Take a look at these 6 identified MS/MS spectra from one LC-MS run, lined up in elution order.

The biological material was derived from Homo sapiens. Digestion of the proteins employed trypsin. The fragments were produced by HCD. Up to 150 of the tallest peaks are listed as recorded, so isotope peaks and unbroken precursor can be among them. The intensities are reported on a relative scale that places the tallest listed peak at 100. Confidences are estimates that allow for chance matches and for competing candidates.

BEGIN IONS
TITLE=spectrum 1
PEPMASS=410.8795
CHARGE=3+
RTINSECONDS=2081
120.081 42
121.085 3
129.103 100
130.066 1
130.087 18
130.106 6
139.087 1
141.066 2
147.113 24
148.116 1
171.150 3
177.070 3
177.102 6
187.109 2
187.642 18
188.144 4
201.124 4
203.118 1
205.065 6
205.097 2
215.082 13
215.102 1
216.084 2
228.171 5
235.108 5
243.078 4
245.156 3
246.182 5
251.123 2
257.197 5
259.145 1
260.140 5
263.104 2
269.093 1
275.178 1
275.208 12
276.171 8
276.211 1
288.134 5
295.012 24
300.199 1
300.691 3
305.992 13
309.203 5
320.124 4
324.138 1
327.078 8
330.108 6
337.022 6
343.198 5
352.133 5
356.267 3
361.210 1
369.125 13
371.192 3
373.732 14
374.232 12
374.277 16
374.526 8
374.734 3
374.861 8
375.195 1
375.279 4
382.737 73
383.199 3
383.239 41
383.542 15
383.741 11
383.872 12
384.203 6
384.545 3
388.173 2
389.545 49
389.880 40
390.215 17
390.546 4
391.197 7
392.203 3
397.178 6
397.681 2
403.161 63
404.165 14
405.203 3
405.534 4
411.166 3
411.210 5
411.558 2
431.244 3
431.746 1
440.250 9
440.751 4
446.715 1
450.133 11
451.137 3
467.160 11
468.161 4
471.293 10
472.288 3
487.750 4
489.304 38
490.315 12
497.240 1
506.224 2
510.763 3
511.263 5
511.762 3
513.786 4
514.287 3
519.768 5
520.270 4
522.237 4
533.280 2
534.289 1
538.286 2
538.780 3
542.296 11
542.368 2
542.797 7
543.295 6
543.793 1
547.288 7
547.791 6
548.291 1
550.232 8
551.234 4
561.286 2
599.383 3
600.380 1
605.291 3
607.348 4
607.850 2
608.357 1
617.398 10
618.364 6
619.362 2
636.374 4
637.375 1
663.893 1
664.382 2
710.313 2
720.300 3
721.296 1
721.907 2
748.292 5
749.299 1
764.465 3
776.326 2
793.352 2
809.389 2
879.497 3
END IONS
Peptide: M[Oxidation]GFDFKDVKK (confidence 0.99)
Chemical formula: C56H87N13O16S; Calculated monoisotopic mass: 1229.6114 Da; Error: +4.2 ppm; Bonds covered: 9 of 9; Neutral mass: 1229.617 Da
Ion assignments:
- y1-H2O, 129.10
- y6(2+), 382.74
- b4-CH4SO, 403.16
- precursor-CH4SO(3+), 389.55
- imm(F), 120.08
- y6(2+)+i, 383.24
- precursor-CH4SO(3+)+i, 389.88
- y4, 489.30
- y1, 147.11
- y1-NH3, 130.09
- y3(2+), 187.64
- precursor-CH4SO(3+)+2i, 390.22
- y3, 374.28
- b4-CH4SO+i, 404.17
- y6-H2O(2+), 373.73
- y6-H2O(2+)+i, 374.23
- y2, 275.21
- y6(2+)+2i, 383.74
- y9(2+), 542.30
- b4, 467.16
- y5, 617.40
- y4-H2O, 471.29
- y7(2+), 440.25
- b5-CH4SO, 550.23
- y9(2+)+i, 542.80
- int(DFK), 391.20
- y1-H2O+i, 130.11
- b2, 205.07
- y9(2+)+2i, 543.30
- b3, 352.13
- y2-H2O, 257.20
- int(KDV), 343.20
- b3-CH4SO, 288.13
- y5(2+), 309.20
- precursor-CH4SO(3+)+3i, 390.55
- y8(2+), 513.79
- b5-CH4SO+i, 551.23
- int(GFD), 320.12
- y3(2+)+i, 188.14
- b4+i, 468.16
- y7(2+)+i, 440.75
- imm(F)+i, 121.09
- y7-H2O(2+), 431.24
- y8(2+)+i, 514.29
- a2, 177.07
- y4(2+), 245.16
- int(DFK)+i, 392.20
- y5-H2O, 599.38
- precursor-NH3(3+), 405.20
- y7, 879.50
- y3-H2O, 356.27
- y6-H2O(2+)+2i, 374.73
- y6, 764.47
- y5-NH3(2+), 300.69
- b2-CH4SO, 141.07
- b7-CH4SO, 793.35
- int(DFKD), 506.22
- y1+i, 148.12
- y9(2+)+3i, 543.79
- y5-H2O(2+), 300.20
- y7-H2O(2+)+i, 431.75
- a3, 324.14
- y2+i, 276.21

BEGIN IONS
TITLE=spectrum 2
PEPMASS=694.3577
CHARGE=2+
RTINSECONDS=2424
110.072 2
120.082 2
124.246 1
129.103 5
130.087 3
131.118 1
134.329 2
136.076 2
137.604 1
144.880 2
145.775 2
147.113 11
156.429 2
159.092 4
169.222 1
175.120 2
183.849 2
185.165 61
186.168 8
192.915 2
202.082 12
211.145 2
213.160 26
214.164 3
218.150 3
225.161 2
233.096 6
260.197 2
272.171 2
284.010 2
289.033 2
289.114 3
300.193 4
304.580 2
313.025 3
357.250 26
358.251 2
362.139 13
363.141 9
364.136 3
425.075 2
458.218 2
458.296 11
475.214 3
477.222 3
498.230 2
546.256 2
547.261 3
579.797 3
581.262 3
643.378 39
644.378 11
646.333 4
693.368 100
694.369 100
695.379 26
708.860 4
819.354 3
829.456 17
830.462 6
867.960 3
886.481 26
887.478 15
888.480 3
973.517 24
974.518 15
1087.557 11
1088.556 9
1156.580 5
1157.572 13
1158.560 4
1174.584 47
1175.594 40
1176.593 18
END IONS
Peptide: VLSNSGWGQTPIK at M+1 (confidence 0.90)
Chemical formula: C62H99N17O19; Calculated monoisotopic mass: 1385.7303 Da; Bonds covered: 10 of 12; Neutral mass: 1386.701 Da (M+1 peak)
Ion assignments:
- a2, 185.17
- y11, 1174.58
- y11+i, 1175.59
- y6, 643.38
- y8, 886.48
- b2, 213.16
- y3, 357.25
- y9, 973.52
- y11+2i, 1176.59
- y7, 829.46
- y9+i, 974.52
- y8+i, 887.48
- y11-NH3, 1157.57
- int(SN), 202.08
- y4, 458.30
- y6+i, 644.38
- y1, 147.11
- y10, 1087.56
- y10+i, 1088.56
- a2+i, 186.17
- y7+i, 830.46
- y11-H2O, 1156.58
- y1-H2O, 129.10
- imm(W), 159.09
- b3, 300.19
- int(SNS), 289.11
- y1-NH3, 130.09
- b2+i, 214.16
- y8+2i, 888.48
- y2, 260.20
- y3+i, 358.25
- int(PI), 211.15

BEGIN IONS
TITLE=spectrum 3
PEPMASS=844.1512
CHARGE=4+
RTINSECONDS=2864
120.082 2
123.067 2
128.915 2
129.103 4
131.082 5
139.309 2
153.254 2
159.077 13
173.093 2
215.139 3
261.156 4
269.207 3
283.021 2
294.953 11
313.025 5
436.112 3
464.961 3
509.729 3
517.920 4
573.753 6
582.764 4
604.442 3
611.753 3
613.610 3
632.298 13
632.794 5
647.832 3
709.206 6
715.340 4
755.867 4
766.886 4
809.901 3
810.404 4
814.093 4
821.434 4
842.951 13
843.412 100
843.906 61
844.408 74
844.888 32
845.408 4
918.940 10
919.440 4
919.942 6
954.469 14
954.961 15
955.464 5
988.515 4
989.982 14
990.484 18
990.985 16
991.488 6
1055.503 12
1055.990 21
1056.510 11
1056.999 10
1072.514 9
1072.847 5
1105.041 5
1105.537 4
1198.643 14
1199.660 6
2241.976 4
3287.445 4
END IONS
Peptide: SASDSSGKQSTQVMAASMSAFDPLKNQDEINK at M+1 (confidence 0.90)
Chemical formula: C138H226N40O54S2; Calculated monoisotopic mass: 3371.5609 Da; Bonds covered: 10 of 31; Neutral mass: 3372.576 Da (M+1 peak)
Ion assignments:
- precursor(4+), 843.91
- y18(2+)+i, 990.48
- y18(2+)+2i, 990.99
- y18(2+), 989.98
- y10, 1198.64
- y17(2+), 954.47
- b13(2+), 632.30
- b2, 159.08
- y19(2+), 1055.50
- y16(2+), 918.94
- y18(2+)+3i, 991.49
- b12-H2O(2+), 573.75
- y16(2+)+2i, 919.94
- b13(2+)+i, 632.79
- y20(2+), 1105.04
- y2(2+), 131.08
- y2, 261.16
- y14(2+)+i, 810.40
- y16(2+)+i, 919.44
- y1-H2O, 129.10
- y8, 988.52
- b12(2+), 582.76
- y20(2+)+i, 1105.54
- y14(2+), 809.90
- b11-H2O(2+), 509.73
- imm(F), 120.08

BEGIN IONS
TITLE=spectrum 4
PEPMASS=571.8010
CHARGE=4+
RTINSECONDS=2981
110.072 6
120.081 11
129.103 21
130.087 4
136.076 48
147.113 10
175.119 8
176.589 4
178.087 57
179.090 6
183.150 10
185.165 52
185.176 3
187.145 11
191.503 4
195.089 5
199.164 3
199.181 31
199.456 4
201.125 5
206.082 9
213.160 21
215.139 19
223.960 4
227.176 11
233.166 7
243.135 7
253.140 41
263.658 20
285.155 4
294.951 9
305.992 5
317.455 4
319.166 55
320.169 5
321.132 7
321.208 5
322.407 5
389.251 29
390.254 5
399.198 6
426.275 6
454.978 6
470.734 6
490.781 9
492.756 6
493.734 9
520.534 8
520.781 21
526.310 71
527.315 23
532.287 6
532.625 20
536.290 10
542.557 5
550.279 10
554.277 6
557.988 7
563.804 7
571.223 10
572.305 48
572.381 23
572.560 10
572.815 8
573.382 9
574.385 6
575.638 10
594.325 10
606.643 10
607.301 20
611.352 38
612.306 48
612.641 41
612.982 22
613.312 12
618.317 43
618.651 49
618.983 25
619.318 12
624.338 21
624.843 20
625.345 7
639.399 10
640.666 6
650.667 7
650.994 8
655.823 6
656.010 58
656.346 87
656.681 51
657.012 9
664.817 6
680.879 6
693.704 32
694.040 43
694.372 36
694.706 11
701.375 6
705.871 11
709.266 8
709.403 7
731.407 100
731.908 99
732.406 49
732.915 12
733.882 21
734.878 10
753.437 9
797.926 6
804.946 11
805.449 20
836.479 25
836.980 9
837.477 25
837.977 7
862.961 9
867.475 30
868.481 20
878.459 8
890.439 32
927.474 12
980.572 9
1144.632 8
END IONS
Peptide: [Acetyl]-YLLEEKGHEYINNIHLTR (confidence 0.99)
Chemical formula: C103H158N28O31; Calculated monoisotopic mass: 2283.1648 Da; Error: +4.4 ppm; Bonds covered: 12 of 17; Neutral mass: 2283.175 Da
Ion assignments:
- y16(3+)+i, 656.35
- y4, 526.31
- y16(3+), 656.01
- a1, 178.09
- b2, 319.17
- y16(3+)+2i, 656.68
- y15(3+)+i, 618.65
- imm(Y), 136.08
- y15(3+), 618.32
- y17(3+)+i, 694.04
- y17(3+)+2i, 694.37
- y17(3+), 693.70
- y7, 867.48
- y3, 389.25
- y15(3+)+2i, 618.98
- y4+i, 527.32
- y12(2+), 733.88
- y17(4+)+i, 520.78
- y4(2+), 263.66
- y7+i, 868.48
- y15(3+)+3i, 619.32
- y17(3+)+3i, 694.71
- y5, 639.40
- y16(3+)+3i, 657.01
- b1, 206.08
- y8, 980.57
- y8(2+), 490.78
- y6, 753.44
- y17(4+), 520.53
- y1, 175.12
- y9-NH3(2+), 563.80
- y13(3+), 532.29
- y13(2+), 797.93
- imm(H), 110.07
- a1+i, 179.09
- b2+i, 320.17
- y3+i, 390.25

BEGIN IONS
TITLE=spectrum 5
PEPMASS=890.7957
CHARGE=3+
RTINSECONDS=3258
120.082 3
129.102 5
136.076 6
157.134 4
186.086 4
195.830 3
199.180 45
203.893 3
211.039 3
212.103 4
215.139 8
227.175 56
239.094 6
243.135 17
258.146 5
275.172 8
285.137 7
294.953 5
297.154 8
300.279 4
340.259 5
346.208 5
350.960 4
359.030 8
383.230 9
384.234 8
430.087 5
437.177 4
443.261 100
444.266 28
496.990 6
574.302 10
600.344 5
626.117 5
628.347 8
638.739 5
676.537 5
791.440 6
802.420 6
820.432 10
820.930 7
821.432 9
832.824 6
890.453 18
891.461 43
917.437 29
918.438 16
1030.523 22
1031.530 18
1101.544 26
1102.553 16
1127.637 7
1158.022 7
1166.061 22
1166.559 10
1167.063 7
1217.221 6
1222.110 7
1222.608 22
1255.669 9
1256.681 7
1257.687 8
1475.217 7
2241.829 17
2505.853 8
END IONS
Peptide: LLIEMEQRLEQGQAIDDLMPAQK at M+1 (confidence 0.90)
Chemical formula: C114H193N31O38S2; Calculated monoisotopic mass: 2668.3564 Da; Bonds covered: 11 of 22; Neutral mass: 2669.365 Da (M+1 peak)
Ion assignments:
- y4, 443.26
- b2, 227.18
- a2, 199.18
- y8, 917.44
- y4+i, 444.27
- y21(2+)+i, 1222.61
- y9, 1030.52
- y9+i, 1031.53
- int(IE), 243.14
- y8+i, 918.44
- y5, 574.30
- b14(2+), 820.43
- b10, 1255.67
- b14(2+)+2i, 821.43
- int(PAQ), 297.15
- int(IE-CO), 215.14
- b10+2i, 1257.69
- b10(2+), 628.35
- y2, 275.17
- b14(2+)+i, 820.93
- y21(2+), 1222.11
- b10+i, 1256.68
- y7, 802.42
- y3, 346.21
- b3, 340.26
- y1-H2O, 129.10
- y2-NH3, 258.15
- b5, 600.34
- int(QG), 186.09

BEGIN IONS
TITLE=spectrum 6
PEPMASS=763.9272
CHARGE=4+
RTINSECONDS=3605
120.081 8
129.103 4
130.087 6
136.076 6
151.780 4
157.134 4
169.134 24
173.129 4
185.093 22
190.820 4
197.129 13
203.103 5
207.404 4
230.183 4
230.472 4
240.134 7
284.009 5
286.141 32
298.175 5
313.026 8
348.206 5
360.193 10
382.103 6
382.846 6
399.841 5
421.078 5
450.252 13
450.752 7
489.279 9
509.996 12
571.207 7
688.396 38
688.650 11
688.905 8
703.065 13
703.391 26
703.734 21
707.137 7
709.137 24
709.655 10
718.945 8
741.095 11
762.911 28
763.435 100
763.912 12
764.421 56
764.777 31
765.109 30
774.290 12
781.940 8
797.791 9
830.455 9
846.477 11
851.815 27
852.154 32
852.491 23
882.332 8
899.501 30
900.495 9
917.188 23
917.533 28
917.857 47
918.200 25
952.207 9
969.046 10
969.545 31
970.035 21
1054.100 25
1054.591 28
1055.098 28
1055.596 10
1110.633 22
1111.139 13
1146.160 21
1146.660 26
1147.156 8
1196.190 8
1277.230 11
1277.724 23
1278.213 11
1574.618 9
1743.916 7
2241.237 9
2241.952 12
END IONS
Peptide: TTTPVYVALGIFVQHRVSALPVVDEKGR (confidence 0.90)
Chemical formula: C139H226N38O39; Calculated monoisotopic mass: 3051.6869 Da; Error: -2.4 ppm; Bonds covered: 10 of 27; Neutral mass: 3051.680 Da
Ion assignments:
- b3-H2O, 286.14
- y23(3+)+i, 852.15
- y8, 899.50
- y23(3+), 851.82
- y21(2+)+i, 1146.66
- y19(2+), 1054.10
- y23(3+)+2i, 852.49
- y25(3+), 917.19
- y23(2+)+i, 1277.72
- b2-H2O, 185.09
- y20(2+), 1110.63
- y21(2+), 1146.16
- y8(2+), 450.25
- y19(3+), 703.07
- y20(2+)+i, 1111.14
- y23(2+), 1277.23
- int(PVY), 360.19
- y17(2+), 969.05
- y4, 489.28
- y21(2+)+2i, 1147.16
- y14(2+), 781.94
- imm(F), 120.08
- y8(2+)+i, 450.75
- imm(Y), 136.08
- int(TPV), 298.18
- b2, 203.10